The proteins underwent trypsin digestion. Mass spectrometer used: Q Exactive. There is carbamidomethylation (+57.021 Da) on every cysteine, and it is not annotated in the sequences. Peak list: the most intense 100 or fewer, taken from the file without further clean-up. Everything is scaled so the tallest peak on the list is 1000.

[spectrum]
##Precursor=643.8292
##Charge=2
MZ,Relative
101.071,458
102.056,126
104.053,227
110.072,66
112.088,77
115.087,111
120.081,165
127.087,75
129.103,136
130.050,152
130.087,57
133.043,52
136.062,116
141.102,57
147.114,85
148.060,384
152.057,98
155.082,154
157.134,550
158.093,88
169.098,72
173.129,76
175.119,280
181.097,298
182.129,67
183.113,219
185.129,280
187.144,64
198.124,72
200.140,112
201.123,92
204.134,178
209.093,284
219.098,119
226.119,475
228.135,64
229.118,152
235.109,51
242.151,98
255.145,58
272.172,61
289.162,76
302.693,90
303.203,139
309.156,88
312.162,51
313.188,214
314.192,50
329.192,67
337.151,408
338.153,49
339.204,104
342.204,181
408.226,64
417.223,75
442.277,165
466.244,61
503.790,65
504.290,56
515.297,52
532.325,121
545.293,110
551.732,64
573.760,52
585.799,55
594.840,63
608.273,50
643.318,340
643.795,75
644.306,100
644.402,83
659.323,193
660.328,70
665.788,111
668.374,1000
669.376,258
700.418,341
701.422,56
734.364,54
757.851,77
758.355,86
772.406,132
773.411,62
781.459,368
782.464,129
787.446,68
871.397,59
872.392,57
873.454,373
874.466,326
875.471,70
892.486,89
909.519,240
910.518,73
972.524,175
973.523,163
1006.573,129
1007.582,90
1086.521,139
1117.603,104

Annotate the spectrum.
y_1+ +R: 175.119
y_2+ +P: 272.172
y_3+ +G: 329.192
y_4+ +L: 442.277
y_6+ +PE: 668.374
y_7+ +L: 781.459
y_8+ +Q: 909.519
y_9+ +P: 1006.573
y_9++: 503.790
y_1-NH3+: 158.093
y_2-NH3+: 255.145
y_8-NH3+: 892.486
b_2-H3PO4+: 183.113
b_4-H3PO4+: 408.226
prec-H3PO4++: 594.840
internal PQL: 339.204
Q immonium: 101.071
E immonium: 102.056
R-NH3 immonium: 112.088
y_9++ M+1: 504.290
y_6+ M+1: 669.376
y_7+ M+1: 782.464
y_8+ M+1: 910.518
y_9+ M+1: 1007.582

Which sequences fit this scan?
{"VT[Phospho]PQLPELGPR": 0.99}

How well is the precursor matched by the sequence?
m/z calculated: 643.8289. Resulting error: +0.5 ppm.

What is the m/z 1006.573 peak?
You are looking at y_9+ at m/z 1006.573, which corresponds to the last 9 residues (PQLPELGPR), charge 1+.

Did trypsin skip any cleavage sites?
None present.

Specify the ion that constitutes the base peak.
The identity of the m/z 668.374 peak is y_6+: the last 6 residues (PELGPR), charge 1+.